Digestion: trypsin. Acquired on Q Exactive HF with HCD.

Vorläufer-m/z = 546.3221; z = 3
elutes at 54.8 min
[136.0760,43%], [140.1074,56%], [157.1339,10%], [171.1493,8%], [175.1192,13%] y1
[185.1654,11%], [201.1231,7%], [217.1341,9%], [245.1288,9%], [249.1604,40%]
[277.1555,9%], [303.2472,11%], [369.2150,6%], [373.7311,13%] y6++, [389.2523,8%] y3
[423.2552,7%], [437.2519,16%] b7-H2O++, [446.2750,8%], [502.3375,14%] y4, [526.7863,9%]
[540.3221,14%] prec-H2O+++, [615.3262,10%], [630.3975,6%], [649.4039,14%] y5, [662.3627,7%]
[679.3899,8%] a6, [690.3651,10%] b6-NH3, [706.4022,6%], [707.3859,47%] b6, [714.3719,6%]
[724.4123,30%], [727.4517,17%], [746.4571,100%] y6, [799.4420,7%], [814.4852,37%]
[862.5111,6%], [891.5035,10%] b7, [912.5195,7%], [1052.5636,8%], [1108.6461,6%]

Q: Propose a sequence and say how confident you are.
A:
1) QERPPVK(+56.03)PFILTR | 90%

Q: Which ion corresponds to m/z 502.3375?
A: The ion y4 accounts for m/z 502.3375: the last 4 residues (ILTR), charge 1+.

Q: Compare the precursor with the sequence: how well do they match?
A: Computed m/z 546.3226, giving -1.0 ppm error.

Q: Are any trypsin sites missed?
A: No missed sites.